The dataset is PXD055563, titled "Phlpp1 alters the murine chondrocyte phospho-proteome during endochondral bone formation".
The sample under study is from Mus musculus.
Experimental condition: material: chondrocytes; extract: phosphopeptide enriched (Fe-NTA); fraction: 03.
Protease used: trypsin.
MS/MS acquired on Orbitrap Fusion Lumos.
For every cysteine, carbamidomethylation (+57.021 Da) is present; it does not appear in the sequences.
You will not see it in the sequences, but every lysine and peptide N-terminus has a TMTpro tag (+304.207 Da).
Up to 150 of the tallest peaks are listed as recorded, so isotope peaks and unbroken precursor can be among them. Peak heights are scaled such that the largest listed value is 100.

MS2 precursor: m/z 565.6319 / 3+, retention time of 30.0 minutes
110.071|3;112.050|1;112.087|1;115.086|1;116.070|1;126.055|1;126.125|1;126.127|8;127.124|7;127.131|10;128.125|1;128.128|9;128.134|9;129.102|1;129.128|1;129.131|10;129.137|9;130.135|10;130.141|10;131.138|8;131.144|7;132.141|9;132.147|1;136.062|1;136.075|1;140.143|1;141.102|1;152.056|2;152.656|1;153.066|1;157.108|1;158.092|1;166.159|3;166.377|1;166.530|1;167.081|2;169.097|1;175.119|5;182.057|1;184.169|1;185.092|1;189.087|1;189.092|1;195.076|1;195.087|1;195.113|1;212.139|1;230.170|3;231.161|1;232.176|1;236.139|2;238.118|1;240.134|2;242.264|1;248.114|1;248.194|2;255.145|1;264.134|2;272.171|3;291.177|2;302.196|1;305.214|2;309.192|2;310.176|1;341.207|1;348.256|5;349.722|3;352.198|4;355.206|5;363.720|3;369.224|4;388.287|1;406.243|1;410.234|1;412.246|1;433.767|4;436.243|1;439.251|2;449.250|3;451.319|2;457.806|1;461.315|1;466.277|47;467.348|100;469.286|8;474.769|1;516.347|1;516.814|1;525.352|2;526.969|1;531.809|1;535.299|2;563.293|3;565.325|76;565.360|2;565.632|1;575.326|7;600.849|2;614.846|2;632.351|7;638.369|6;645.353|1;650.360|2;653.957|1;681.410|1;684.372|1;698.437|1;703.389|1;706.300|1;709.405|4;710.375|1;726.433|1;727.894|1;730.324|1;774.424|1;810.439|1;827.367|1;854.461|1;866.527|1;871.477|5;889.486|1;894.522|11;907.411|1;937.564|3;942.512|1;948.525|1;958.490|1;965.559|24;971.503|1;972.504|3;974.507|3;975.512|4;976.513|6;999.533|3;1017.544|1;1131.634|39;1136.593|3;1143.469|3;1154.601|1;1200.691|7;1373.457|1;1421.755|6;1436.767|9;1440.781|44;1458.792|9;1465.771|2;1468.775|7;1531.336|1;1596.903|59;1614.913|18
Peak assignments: y1 +R at 175.119, y2 +P at 272.171, y3 +P at 369.224, y4 +P at 466.277, y6 +PS(ph) at 730.324, b1 +R at 461.315, b1^2+ at 231.161, b4 +HGA at 726.433, b4^2+ at 363.720, b5^2+ +P at 412.246, b6 +A at 894.522, b7 +A at 965.559, b8^2+ +P at 531.809, y1-H2O at 157.108, y1-NH3 at 158.092, y2-NH3 at 255.145, y3-NH3 at 352.198, y4-NH3 at 449.250, y5-H3PO4 at 535.299, y6-H3PO4 at 632.351, y7-H3PO4 at 703.389, y8-H3PO4 at 774.424, y9-H3PO4 at 871.477, y9-H3PO4^2+ at 436.243, y10-H3PO4 at 942.512, y11-H3PO4 at 999.533, y12-H3PO4 at 1136.593, b2-NH3^2+ at 291.177, b3-NH3 at 638.369, b4-NH3 at 709.405, b4-NH3^2+ at 355.206, b6-NH3^2+ at 439.251, b7-NH3 at 948.525, b7-NH3^2+ at 474.769, b9-H3PO4 at 1131.634, b10-H3PO4^2+ at 614.846, a4 at 698.437, a6 at 866.527, a7 at 937.564, p^3+ at 565.632, int APA at 240.134, imm. H at 110.071, imm. R-NH3 at 112.087, tag ion at 305.214, tag reporter at 126.125, tag reporter at 126.127, tag reporter at 127.124, tag reporter at 127.131, tag reporter at 128.125, tag reporter at 128.128, tag reporter at 128.134, tag reporter at 129.128, tag reporter at 129.131, tag reporter at 129.137, tag reporter at 130.135, tag reporter at 130.141, tag reporter at 131.138, tag reporter at 131.144, tag reporter at 132.141, tag reporter at 132.147
Top hit: RHGAPAAPS(ph)PPPR, confident, 99%
Elemental formula: C65[13C]7H117N22[15N]2O21P | Calculated monoisotopic mass: 1693.8738 Da | Bonds covered: 10 of 12 | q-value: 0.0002 | Protein's organism: Mus musculus